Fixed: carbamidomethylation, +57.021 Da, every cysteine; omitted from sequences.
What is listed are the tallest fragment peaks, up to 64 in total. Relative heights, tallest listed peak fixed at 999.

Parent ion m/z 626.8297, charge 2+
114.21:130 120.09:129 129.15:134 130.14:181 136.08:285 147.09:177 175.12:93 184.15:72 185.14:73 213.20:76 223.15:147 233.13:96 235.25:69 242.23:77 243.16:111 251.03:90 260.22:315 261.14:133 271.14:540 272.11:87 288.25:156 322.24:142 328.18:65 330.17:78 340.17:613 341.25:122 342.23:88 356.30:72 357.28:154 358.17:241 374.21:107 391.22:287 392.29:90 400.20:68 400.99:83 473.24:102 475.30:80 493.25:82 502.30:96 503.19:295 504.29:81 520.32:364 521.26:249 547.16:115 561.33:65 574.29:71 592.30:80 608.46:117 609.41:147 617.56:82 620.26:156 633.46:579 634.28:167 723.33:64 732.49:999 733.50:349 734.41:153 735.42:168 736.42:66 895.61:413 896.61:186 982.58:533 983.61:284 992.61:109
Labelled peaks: [(147.09, "y1 +K"), (260.22, "y2 +L"), (391.22, "y3 +M"), (520.32, "y4 +E"), (633.46, "y5 +I"), (732.49, "y6 +V"), (895.61, "y7 +Y"), (982.58, "y8 +S"), (271.14, "b2 +[Formyl]-IE"), (358.17, "b3 +S"), (521.26, "b4 +Y"), (620.26, "b5 +V"), (129.15, "y1-H2O"), (130.14, "y1-NH3"), (242.23, "y2-H2O"), (374.21, "y3-NH3"), (502.30, "y4-H2O"), (340.17, "b3-H2O"), (114.21, "a1"), (330.17, "a3"), (493.25, "a4"), (592.30, "a5"), (243.16, "a2 or y2-NH3"), (503.19, "b4-H2O or y4-NH3"), (136.08, "immonium Y"), (392.29, "y3 13C"), (634.28, "y5 13C"), (896.61, "y7 13C"), (983.61, "y8 13C")]
Hits:
1. [Formyl]-IESYVIEMLK, 0.90
Calculated monoisotopic mass: 1251.6421 Da
Share of listed intensity explained: 67%
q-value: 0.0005
From protein: Titin (TTN, Q8WZ42)
Protein's organism: Homo sapiens
Residues the ladder does not order: I1-E2

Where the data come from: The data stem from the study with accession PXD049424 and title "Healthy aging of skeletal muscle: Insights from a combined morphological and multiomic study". The sample was sourced from Homo sapiens. Conditions of this sample: material: skeletal muscle biopsy; clinical group: healthy (no neuromuscular disorder); extract: whole tissue protein lysate, tryptic digest. The protein sample was treated with trypsin for digestion. The peptide ions were fragmented by HCD; the mass spectrometer was Orbitrap Fusion Lumos. The fragment scans are low resolution (about ±0.5 m/z).